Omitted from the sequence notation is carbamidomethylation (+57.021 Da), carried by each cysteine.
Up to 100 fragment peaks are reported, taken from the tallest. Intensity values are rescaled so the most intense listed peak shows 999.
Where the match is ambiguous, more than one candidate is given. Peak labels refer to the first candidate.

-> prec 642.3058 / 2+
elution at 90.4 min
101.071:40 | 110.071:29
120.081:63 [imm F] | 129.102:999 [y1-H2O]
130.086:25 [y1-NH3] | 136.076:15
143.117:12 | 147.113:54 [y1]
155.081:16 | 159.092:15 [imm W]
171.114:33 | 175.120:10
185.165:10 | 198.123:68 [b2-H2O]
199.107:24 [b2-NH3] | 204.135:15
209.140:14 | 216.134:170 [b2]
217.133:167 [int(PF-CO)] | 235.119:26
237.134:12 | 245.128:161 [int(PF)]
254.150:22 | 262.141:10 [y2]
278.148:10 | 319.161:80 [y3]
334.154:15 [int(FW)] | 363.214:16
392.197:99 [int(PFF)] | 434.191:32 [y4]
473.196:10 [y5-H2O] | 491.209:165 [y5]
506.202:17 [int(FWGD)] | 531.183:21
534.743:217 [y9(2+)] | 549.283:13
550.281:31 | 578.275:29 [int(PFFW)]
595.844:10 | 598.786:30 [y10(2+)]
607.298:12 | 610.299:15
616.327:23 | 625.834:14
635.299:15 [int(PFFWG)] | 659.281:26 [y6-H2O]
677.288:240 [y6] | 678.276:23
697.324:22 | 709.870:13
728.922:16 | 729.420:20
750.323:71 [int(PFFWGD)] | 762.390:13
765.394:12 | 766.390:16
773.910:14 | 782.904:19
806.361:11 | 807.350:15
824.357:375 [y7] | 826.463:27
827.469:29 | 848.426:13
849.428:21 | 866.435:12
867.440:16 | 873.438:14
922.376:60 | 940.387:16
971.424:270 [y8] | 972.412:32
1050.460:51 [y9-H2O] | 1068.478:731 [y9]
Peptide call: SKPFFWGDGDK (firm)
Elemental formula: C61H82N14O17
Theoretical neutral mass: 1282.5982 Da
Explained intensity: 83%
Backbone bonds with an ion: 10 of 10
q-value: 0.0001
Apparently also in the isolation window: AVAHTVADTLQPGLPHKPLPSDLGK [z=4] - b2 171.114, y2 204.135, y6 616.327, b8 765.394, y8 826.463, b9 866.435

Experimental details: organism=Saccharomyces cerevisiae. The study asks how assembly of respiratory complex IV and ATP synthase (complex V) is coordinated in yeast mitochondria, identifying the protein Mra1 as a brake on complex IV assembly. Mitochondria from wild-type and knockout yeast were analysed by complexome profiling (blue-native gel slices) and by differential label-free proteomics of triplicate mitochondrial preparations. Digestion enzyme: trypsin. Spectrometer: Orbitrap Exploris 480.